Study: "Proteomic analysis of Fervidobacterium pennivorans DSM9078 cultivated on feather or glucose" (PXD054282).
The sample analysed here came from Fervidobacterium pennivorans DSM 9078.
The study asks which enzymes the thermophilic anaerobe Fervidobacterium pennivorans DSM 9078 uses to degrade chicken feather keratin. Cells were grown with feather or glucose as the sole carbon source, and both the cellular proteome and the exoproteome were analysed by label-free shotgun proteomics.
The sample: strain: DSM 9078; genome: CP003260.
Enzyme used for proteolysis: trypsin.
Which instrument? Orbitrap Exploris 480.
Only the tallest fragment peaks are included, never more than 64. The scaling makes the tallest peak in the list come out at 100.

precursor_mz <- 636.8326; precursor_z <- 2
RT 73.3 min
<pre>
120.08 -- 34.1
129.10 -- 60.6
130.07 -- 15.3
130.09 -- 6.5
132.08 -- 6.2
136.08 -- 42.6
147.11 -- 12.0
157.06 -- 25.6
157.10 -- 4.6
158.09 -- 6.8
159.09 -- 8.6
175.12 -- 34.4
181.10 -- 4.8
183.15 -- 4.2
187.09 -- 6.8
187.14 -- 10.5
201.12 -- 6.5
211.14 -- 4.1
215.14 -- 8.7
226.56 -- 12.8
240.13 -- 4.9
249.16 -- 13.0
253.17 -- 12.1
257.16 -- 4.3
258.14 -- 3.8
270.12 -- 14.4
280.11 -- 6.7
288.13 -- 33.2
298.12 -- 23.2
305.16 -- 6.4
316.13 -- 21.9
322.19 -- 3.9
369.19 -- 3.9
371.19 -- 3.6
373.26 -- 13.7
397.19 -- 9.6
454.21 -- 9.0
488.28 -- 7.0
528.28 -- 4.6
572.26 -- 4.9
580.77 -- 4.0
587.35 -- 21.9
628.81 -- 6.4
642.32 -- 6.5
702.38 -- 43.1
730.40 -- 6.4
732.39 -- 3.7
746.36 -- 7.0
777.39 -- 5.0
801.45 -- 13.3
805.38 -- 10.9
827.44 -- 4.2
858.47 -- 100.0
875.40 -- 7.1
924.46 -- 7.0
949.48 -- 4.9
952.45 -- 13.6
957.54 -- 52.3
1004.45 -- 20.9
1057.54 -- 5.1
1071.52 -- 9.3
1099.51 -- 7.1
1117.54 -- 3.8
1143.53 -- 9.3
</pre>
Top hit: EWVGVDVDVVR [99%]
PTMs: none | Theoretical neutral mass: 1271.6510 Da | Intensity explained: 52% | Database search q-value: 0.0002 | Protein: Periplasmic component of amino acid ABC-type transporter/signal transduction system (Ferpe_1931, H9UEN7) | Precursor neutral mass: 1271.651 Da | Residues the ladder does not order: E1-W2
Explained peaks:
int. VG-CO: 129.10
int. VG: 157.10
y1-NH3: 158.09
immonium W: 159.09
y1: 175.12
y2-NH3: 257.16
a2: 288.13
b2-H2O: 298.12
b2: 316.13
y3: 373.26
b3-H2O: 397.19
b4-H2O: 454.21
y4: 488.28
y5: 587.35
y6: 702.38
y7: 801.45
y8: 858.47
y9: 957.54